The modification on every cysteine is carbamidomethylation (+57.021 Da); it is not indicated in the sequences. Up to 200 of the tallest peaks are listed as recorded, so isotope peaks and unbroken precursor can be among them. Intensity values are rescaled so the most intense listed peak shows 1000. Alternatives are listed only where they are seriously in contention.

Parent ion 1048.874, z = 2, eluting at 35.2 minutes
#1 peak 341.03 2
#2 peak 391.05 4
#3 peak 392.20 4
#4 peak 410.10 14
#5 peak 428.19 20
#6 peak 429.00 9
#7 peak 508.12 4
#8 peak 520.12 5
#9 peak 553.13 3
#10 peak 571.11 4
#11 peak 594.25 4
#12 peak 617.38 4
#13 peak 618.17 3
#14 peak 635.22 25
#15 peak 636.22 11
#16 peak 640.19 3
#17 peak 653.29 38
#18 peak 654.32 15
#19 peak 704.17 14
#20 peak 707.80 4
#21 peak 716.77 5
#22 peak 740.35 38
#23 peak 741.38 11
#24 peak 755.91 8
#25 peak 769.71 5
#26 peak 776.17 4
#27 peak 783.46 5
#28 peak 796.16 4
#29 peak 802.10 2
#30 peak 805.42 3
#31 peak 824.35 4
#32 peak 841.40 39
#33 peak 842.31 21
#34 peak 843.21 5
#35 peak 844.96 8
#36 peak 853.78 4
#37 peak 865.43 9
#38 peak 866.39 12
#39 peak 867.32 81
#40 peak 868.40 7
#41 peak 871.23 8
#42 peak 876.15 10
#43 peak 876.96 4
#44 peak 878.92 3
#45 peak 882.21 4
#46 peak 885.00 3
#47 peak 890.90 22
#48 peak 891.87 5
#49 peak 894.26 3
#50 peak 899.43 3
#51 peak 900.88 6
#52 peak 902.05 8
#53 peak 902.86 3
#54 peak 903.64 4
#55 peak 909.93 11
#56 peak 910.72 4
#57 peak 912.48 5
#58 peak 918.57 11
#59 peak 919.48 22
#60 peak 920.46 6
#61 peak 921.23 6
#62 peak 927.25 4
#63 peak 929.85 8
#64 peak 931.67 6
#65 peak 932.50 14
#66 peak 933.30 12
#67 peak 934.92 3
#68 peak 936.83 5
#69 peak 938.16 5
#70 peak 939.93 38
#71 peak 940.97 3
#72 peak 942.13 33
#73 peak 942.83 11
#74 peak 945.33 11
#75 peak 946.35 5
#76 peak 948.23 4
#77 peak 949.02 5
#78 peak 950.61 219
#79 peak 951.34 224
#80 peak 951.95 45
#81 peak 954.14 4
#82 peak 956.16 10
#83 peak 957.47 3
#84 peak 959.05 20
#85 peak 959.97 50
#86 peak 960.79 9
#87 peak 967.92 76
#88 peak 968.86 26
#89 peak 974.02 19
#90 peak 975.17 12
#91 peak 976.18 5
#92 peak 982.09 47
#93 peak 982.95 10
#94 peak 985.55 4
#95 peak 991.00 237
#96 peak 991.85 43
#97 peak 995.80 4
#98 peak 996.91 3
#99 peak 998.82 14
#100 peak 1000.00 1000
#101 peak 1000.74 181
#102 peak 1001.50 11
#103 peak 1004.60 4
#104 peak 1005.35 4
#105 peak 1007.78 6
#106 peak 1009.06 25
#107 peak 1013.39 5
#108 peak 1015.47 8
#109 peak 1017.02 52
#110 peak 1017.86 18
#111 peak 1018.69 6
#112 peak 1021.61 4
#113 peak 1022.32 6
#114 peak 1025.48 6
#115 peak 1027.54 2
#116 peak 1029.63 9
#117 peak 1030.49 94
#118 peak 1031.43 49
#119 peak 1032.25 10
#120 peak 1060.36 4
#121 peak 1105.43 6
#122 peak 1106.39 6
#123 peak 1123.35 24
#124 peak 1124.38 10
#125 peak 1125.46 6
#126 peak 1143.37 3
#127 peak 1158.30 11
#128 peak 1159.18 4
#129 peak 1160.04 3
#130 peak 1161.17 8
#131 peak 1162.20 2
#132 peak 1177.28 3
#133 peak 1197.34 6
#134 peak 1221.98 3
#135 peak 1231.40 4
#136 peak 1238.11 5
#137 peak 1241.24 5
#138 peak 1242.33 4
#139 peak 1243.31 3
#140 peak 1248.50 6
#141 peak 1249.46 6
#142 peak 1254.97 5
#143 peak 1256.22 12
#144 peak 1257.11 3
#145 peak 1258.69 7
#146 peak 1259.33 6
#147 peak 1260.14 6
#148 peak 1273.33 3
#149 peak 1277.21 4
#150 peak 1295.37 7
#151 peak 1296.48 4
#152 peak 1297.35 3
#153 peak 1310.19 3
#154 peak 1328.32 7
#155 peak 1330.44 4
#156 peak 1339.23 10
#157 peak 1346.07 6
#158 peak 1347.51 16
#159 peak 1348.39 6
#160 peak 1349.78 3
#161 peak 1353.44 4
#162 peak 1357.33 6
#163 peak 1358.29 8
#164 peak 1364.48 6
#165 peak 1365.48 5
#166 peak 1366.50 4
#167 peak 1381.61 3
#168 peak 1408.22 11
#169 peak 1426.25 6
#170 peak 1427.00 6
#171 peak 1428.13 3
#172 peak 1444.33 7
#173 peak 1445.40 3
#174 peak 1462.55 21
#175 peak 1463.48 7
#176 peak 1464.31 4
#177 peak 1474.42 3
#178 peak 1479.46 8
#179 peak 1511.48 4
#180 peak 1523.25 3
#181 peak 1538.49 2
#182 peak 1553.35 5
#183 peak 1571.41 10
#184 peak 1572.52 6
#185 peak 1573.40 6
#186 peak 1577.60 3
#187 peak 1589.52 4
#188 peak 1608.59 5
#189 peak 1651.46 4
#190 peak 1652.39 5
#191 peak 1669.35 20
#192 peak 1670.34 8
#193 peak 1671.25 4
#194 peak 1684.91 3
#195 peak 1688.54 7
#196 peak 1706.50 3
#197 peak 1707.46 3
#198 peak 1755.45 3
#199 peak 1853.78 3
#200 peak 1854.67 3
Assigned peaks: 428.19 (y4), 653.29 (y6), 740.35 (y7), 841.40 (y8), 1123.35 (y10), 1462.55 (y13), 939.93 (y17(2+)), 635.22 (b6), 890.90 (y17-98(2+)), 704.17 (b7-98), 1000.00 (precursor-98(2+)), 636.22 (b6 M+1), 654.32 (y6 M+1), 741.38 (y7 M+1), 842.31 (y8 M+1), 1124.38 (y10 M+1), 1463.48 (y13 M+1)
Sequence: AM[Oxidation]GDEDS[Phospho]GDS[Phospho]DTSPKPSPK
Estimated probability: 90%
Chemical formula: C76H123N21O42P2S; Calculated mass: 2095.7330 Da; Share of listed intensity explained: 35%; Bond coverage: 7 of 18; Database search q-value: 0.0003; Taxon: Mus musculus

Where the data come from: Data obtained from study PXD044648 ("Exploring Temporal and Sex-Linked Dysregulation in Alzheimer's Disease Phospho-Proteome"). Taxonomy: Mus musculus. Global hippocampal phosphoproteome profiling of the 5XFAD familial Alzheimer's disease mouse model versus wild-type mice across three ages (three, six and nine months) with equal numbers of males and females. These runs belong to the nine-month time point. Proteins were digested with trypsin. These are CID spectra acquired on LTQ Orbitrap Elite. Fragment m/z values are accurate only to about 0.5.